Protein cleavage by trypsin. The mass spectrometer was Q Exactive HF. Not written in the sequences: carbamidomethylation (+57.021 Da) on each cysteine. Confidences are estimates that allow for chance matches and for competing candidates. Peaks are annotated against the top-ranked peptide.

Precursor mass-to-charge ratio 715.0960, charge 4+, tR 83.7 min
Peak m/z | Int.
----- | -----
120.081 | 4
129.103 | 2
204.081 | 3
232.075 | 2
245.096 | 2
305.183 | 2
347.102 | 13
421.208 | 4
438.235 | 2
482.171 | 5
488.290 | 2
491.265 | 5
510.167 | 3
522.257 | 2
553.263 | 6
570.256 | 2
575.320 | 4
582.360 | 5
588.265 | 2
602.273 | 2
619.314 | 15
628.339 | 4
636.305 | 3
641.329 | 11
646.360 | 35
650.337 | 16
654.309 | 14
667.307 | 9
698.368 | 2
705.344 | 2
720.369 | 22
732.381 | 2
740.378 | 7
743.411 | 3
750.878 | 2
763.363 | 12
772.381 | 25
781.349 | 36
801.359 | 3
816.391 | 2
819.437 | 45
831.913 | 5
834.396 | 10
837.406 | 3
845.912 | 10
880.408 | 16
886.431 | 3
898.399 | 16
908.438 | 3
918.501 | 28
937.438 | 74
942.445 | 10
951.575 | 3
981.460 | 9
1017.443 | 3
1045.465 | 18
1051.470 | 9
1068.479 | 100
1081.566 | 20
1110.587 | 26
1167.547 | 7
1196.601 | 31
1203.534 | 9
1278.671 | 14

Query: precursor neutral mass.
2856.355 Da, which is the difference m/z − 1.00728 multiplied by 4.

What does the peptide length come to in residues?
A total of 25 residues.

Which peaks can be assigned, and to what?
1068.479 = y9 | 937.438 = y8 | 781.349 = y6 | 646.360 = b6 | 772.381 = b14^2 | 880.408 = y7 | 650.337 = b12^2 | 654.309 = int. PPKDDT | 763.363 = b14-18^2 | 641.329 = b12-18^2 | 845.912 = b15^2 | 667.307 = y5 | 1167.547 = y10 | 553.263 = y4 | 582.360 = b6-64 | 421.208 = y3-17 | 120.081 = imm(F) | 575.320 = b5 | 886.431 = b16-18^2 | 743.411 = b7 | 837.406 = b15-17^2 | 438.235 = y3 | 129.103 = y1-18 | 245.096 = int. PM(ox) | 488.290 = b4

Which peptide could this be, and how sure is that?
KVIM(ox)SAPPKDDTPM(ox)FVMGVNNDQYK
How sure: firm